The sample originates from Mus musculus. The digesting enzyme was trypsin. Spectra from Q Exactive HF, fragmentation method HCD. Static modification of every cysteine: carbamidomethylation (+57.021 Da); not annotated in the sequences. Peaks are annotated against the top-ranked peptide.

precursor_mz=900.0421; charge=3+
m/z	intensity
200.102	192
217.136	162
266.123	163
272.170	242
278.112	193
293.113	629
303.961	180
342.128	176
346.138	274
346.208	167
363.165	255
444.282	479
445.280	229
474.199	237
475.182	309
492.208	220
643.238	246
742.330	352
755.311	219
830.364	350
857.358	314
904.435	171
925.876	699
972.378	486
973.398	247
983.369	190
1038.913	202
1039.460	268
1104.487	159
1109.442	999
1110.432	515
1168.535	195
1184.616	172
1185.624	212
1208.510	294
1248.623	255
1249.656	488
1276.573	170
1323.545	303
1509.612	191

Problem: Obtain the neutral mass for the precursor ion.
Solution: M = (m/z − 1.00728) × 3 = 2697.104 Da.

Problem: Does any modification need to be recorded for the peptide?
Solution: None.

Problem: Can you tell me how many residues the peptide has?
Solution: Length: 21 residues.

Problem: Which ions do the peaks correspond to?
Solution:
200.102	b2
272.170	y2
293.113	int(YE)
342.128	int(DPE)
346.138	b3-NH3
363.165	b3
474.199	b4-H2O
475.182	b4-NH3
492.208	b4
742.330	y5
755.311	y11²⁺
830.364	b7-H2O
857.358	y6
925.876	y14²⁺
972.378	y7
1109.442	y8
1208.510	y9
1323.545	y10
1509.612	y11

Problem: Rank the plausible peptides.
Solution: QAYEIQDPEDWDVHDDFYCPR
Confidence: 99%

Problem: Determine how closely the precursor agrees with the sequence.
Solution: The m/z should be 900.0432 in theory, so the error is -1.2 ppm.